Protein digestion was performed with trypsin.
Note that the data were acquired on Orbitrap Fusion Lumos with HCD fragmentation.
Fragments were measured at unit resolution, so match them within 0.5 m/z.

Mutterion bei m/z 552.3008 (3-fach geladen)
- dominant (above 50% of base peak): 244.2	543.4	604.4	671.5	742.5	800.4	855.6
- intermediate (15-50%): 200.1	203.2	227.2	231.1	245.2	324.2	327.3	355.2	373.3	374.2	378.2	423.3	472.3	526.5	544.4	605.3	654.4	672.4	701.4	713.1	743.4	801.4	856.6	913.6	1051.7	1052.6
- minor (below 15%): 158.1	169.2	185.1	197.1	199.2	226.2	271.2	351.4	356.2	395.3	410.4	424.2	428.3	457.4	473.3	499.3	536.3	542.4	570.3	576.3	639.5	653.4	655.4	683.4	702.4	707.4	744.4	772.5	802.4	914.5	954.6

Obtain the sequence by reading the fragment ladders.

Taking the precursor at m/z 552.3008 with its charge of 3+, we get a neutral mass of 1653.881 Da.

The y ladder begins at 19.018 (water plus a proton) and is read from the C-terminus:
y2 244.2: +225.2 = a gap, perhaps K/Q + P
y3 373.3: +129.1 = E
y4 472.3: +99.0 = V
y5 543.4: +71.1 = A
y6 671.5: +128.1 = K/Q
y7 742.5: +71.0 = A
y8 855.6: +113.1 = L/I
y9 954.6: +99.0 = V
y10 1051.7: +97.1 = P
What is left from the last y ion to MH+: 603.2 = a gap of unknown composition

b ladder from the N-terminus, baseline proton = 1.007:
b2 231.1: +230.1 = a gap, perhaps D + D, or E + T, or M + V
b3 378.2: +147.1 = F
b5 604.4: +226.2 = a gap, perhaps E + P, or L/I + L/I
b6 701.4: +97.0 = P
b7 800.4: +99.0 = V
b8 913.6: +113.2 = L/I

From these steps alone: {230.1}F{226.2}PVLA(K/Q)AVE{225.2}. Read L as L or I.

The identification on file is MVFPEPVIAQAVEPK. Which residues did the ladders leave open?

The gap of 230.1 is MV, calculated 230.109.
The gap of 226.2 is PE, calculated 226.095.
The gap of 225.2 is PK, calculated 225.148.
Total: 1653.880 Da calculated, 1653.881 Da from the precursor.

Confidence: 99%
Peaks accounted for:
m/z 742.5: y7
m/z 244.2: y2
m/z 855.6: y8
m/z 543.4: y5
m/z 671.5: y6
m/z 800.4: b7
m/z 604.4: b5
m/z 203.2: a2
m/z 743.4: y7 isotope
m/z 231.1: b2
m/z 227.2: y2-NH3
m/z 355.2: y3-H2O
m/z 856.6: y8 isotope
m/z 801.4: b7 isotope
m/z 1051.7: y10
m/z 654.4: y6-NH3
m/z 472.3: y4
m/z 713.1: y13++
m/z 672.4: y6 isotope
m/z 378.2: b3
m/z 526.5: y10++
m/z 1052.6: y10 isotope
m/z 913.6: b8
m/z 544.4: y5 isotope
m/z 373.3: y3
m/z 701.4: b6
m/z 605.3: b5 isotope
m/z 653.4: y6-H2O
m/z 954.6: y9
m/z 428.3: y8++
m/z 683.4: b6-H2O
m/z 473.3: y4 isotope
m/z 226.2: y2-H2O
m/z 457.4: b8++
m/z 655.4: y6-NH3 isotope
m/z 914.5: b8 isotope
m/z 639.5: y12++
m/z 702.4: b6 isotope
m/z 576.3: a5